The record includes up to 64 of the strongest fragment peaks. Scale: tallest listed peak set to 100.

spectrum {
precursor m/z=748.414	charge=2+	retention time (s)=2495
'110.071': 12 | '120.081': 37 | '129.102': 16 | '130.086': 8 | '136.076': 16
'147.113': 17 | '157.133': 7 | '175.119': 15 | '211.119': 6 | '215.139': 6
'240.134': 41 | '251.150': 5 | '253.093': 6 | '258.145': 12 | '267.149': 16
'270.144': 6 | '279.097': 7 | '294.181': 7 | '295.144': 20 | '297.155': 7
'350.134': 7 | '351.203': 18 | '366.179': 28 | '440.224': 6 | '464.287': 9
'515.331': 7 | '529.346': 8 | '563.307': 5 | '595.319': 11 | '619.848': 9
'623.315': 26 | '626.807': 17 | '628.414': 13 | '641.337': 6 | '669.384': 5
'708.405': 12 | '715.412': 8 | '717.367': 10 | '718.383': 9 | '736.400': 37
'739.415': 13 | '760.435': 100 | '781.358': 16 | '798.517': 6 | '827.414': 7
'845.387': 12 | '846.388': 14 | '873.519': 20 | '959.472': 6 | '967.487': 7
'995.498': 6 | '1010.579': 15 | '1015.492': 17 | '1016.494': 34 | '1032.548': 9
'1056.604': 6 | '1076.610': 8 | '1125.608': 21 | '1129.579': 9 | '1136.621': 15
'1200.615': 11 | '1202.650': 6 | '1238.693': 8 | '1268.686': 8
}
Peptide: GTVIDHIPAQIGFK, probability 99%
PTMs: none
Matched intensity: 60%
Residues whose order the peaks leave open: G1-T2, P8-Q10
Assignments:
147.113: y1
294.181: y2
351.203: y3
464.287: y4
760.435: y7
873.519: y8
1010.579: y9
1125.608: y10
563.307: y10++
1238.693: y11
619.848: y11++
669.384: y12++
258.145: b3
623.315: b6
736.400: b7
1032.548: b10
1202.650: b12
129.102: y1-H2O
130.086: y1-NH3
240.134: b3-H2O
718.383: b7-H2O
595.319: a6
708.405: a7
739.415: precursor-H2O++
251.150: internal-HI
253.093: internal-DH
297.155: internal-PAQ
366.179: internal-IDH
110.071: H immonium
120.081: F immonium

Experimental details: The peptides come from proteins digested with trypsin. Measured on Orbitrap Exploris 480 (HCD).